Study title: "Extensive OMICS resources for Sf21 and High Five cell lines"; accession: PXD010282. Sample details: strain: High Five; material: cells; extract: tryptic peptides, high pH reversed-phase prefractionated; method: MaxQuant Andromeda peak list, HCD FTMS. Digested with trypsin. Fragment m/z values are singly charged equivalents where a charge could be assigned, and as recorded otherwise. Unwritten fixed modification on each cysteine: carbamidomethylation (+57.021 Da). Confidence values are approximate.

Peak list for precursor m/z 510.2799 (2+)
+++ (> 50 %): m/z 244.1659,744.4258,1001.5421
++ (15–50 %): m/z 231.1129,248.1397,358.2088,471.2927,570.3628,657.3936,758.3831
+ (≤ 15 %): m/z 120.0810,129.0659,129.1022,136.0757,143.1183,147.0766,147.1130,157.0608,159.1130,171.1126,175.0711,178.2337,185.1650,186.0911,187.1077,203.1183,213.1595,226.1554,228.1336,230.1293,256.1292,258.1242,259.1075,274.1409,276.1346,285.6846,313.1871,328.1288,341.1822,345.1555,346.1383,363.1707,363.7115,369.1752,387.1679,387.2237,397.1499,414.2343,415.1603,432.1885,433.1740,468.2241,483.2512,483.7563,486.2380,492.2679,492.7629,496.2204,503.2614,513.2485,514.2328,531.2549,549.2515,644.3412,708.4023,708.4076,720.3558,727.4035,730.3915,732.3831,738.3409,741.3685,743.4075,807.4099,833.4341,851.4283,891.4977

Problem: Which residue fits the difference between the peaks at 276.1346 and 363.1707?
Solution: The gap comes to 87.0361. The residue that fits is serine (S), residue mass 87.0320.

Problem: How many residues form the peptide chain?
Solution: It has 9 residues.

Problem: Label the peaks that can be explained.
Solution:
mz,ion
147.1130,y1 +K
244.1659,y2 +P
358.2088,y3 +N
471.2927,y4 +L
570.3628,y5 +V
285.6846,y5 2+
657.3936,y6 +S
744.4258,y7 +S
891.4977,y8 +F
276.1346,b2 +QF
363.1707,b3 +S
129.1022,y1-H2O
226.1554,y2-H2O
341.1822,y3-NH3
727.4035,y7-NH3
363.7115,y7-H2O 2+
258.1242,b2-H2O
259.1075,b2-NH3
345.1555,b3-H2O
346.1383,b3-NH3
432.1885,b4-H2O
433.1740,b4-NH3
531.2549,b5-H2O
644.3412,b6-H2O
758.3831,b7-H2O
248.1397,a2
147.0766,int. SS-CO
157.0608,int. SS-H2O
159.1130,int. SV-CO
175.0711,int. SS
185.1650,int. VL-CO
187.1077,int. SV
213.1595,int. VL
228.1336,int. LN
256.1292,int. SSV-H2O
274.1409,int. SSV
387.2237,int. SSVL
414.2343,int. SVLN
120.0810,F immonium

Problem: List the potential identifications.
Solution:
1) QFSSVLNPK 99%

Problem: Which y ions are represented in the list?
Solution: y1, y2, y3, y4, y5, y6, y7 and y8.

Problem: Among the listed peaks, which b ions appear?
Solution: b2 and b3.